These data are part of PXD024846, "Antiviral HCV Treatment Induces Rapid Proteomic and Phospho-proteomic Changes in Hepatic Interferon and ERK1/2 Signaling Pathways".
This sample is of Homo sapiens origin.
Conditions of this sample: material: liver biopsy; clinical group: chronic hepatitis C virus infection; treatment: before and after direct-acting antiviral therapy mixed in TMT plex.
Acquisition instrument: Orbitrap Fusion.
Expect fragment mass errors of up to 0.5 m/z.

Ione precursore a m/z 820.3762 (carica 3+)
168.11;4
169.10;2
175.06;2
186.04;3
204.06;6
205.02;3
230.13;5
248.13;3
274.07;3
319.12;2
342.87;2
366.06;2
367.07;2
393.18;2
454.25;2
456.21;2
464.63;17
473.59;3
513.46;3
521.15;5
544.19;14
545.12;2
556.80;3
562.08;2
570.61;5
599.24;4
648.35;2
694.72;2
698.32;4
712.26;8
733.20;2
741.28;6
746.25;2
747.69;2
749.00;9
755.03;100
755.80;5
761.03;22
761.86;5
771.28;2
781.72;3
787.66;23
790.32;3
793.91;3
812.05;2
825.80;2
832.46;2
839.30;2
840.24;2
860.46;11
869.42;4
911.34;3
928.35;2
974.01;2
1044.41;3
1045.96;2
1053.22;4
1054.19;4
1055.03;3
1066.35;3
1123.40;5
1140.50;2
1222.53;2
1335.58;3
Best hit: [TMT6plex]-S[Phospho]AASREDLVGPEVGAS[Phospho]PQSGR
Certainty: 50%
Not ruled out: [TMT6plex]-SAAS[Phospho]REDLVGPEVGAS[Phospho]PQSGR (confidence 45%)
Too few site-determining ions to place the modification firmly.
From protein: Ras-specific guanine nucleotide-releasing factor RalGPS2 (RALGPS2, Q86X27)
Position in protein: 293-313
Identified fragments (first sequence): 787.66 (parent-98(3+)); 761.03 (b(12)(2+)); 464.63 (b(7)-98(2+)); 544.19 (y(5)); 712.26 (b(12)-98(2+)); 741.28 (y(8)-98); 1123.40 (y(12)-98); 599.24 (b(10)-98(2+)); 1335.58 (y(14)-98); 911.34 (b(6)); 456.21 (b(6)(2+)); 1222.53 (y(13)-98); 825.80 (b(15)-98(2+)); 175.06 (y(1)); 928.35 (b(7)-98); 545.12 (y(5) M+1)